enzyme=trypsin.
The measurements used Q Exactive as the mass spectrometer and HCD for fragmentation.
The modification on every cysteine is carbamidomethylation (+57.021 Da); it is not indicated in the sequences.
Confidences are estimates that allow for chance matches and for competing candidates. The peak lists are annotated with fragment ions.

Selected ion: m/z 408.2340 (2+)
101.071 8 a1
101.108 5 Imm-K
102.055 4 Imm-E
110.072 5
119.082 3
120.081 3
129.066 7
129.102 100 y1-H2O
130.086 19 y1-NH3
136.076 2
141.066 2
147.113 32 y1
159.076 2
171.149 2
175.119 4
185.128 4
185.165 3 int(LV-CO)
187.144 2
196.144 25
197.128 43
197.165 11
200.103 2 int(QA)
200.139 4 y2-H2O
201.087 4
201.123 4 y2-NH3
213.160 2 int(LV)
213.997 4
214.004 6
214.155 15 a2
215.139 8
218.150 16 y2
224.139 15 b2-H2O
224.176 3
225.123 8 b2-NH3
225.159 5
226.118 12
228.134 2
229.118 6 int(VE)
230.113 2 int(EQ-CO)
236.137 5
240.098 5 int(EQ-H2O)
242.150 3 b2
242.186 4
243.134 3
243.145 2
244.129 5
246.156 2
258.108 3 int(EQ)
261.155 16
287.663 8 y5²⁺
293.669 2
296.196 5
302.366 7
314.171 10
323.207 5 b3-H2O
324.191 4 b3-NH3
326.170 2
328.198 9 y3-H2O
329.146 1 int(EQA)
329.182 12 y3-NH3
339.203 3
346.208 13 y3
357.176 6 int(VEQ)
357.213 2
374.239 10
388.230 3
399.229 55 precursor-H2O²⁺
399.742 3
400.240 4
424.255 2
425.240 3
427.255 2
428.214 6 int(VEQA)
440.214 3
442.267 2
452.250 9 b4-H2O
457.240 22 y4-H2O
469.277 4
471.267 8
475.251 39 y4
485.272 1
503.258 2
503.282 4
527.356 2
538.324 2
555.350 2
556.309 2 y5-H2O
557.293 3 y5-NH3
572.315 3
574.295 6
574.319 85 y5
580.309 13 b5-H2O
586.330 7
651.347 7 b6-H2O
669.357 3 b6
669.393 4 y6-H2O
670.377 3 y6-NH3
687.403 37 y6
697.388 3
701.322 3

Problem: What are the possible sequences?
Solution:
  QLVEQAK (99%)
Probable co-eluting peptide: IEADVNR/2 at m/z 408.71, with y1 175.119, b2 243.134, b3 314.171, y3 388.230, y4 503.258, y5 574.295